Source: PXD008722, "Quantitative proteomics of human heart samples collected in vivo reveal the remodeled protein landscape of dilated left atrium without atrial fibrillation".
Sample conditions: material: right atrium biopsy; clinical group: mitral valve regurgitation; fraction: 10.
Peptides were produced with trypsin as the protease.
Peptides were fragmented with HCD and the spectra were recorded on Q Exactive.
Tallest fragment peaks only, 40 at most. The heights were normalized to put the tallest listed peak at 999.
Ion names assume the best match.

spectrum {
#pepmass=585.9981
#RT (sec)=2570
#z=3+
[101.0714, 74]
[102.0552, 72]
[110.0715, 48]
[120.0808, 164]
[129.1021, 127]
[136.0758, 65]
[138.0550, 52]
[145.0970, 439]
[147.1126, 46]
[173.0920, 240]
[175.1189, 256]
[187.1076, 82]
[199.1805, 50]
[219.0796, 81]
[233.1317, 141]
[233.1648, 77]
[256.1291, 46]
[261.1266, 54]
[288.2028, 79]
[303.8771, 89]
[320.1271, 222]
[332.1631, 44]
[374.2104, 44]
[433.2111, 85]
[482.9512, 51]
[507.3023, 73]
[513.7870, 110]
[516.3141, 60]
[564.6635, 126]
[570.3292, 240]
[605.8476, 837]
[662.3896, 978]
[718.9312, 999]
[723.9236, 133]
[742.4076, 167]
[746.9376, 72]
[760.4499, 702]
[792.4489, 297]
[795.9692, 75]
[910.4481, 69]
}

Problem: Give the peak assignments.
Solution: y1 = 175.1189; y4 = 516.3141; y6 = 742.4076; y8^2 = 513.7870; y9^2 = 570.3292; y10^2 = 605.8476; y11^2 = 662.3896; y12^2 = 718.9312; y13^2 = 792.4489; b2 = 173.0920; b3 = 320.1271; b4 = 433.2111; y13-CH4SO^2 = 760.4499; b3-CH4SO = 256.1291; a2 = 145.0970; precursor-CH4SO^3 = 564.6635; internal-AM[+15.9949] = 219.0796; internal-M[+15.9949]L-CO = 233.1317; internal-M[+15.9949]L = 261.1266; internal-AM[+15.9949]L = 332.1631; internal-M[+15.9949]LL = 374.2104; immonium Q = 101.0714; immonium E = 102.0552

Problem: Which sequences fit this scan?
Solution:
* TAM[+15.9949]LLALQRPELVER: 99%

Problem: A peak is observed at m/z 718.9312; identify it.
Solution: Assignment for m/z 718.9312: y12^2, i.e. the last 12 residues (LLALQRPELVER), charge 2+.

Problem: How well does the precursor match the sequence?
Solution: The theoretical value, m/z 585.9977, yields a relative error of +0.7 ppm.